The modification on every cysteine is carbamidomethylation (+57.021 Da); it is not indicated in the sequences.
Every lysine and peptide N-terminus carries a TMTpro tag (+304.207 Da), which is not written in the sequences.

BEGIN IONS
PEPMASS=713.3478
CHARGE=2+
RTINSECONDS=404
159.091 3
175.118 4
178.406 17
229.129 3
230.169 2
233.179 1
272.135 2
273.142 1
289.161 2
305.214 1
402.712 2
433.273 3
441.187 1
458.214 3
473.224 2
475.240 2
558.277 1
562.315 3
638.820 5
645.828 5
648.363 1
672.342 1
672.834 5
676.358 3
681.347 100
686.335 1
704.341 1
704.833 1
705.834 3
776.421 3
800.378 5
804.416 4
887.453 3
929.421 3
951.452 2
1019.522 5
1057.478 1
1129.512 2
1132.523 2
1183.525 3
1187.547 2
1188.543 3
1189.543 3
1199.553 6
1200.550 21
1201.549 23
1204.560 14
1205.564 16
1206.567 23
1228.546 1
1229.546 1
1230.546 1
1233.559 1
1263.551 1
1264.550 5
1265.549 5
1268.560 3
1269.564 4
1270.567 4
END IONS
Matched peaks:
159.09 W immonium
175.12 y1
272.14 y2-17
289.16 y2
305.21 tag ion
433.27 b1
458.21 y3-17
475.24 y3
558.28 y4-64
562.32 b2
648.36 a3
676.36 b3
681.35 prec-64^2+
686.34 y5-64
704.34 prec-18^2+
704.83 prec-17^2+
776.42 a4
800.38 y6-64
804.42 b4
887.45 b5-64
929.42 y7-64
951.45 b5
1233.56 b7-18
Candidate sequences:
  QENQM[Oxidation]WNR - 0.90
Modifications: oxidation on M5; Chemical formula: C53[13C]7H93N17[15N]2O19S; Calculated monoisotopic mass: 1424.6791 Da; Bond coverage: 7 of 7; Protein: Protein HEXIM2 (HEXIM2, Q96MH2); Position in protein: 268-275; Organism: Homo sapiens

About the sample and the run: The sample material stems from Homo sapiens. Cleaved with trypsin. Instrument used: Orbitrap Fusion Lumos. Fragmentation used: HCD.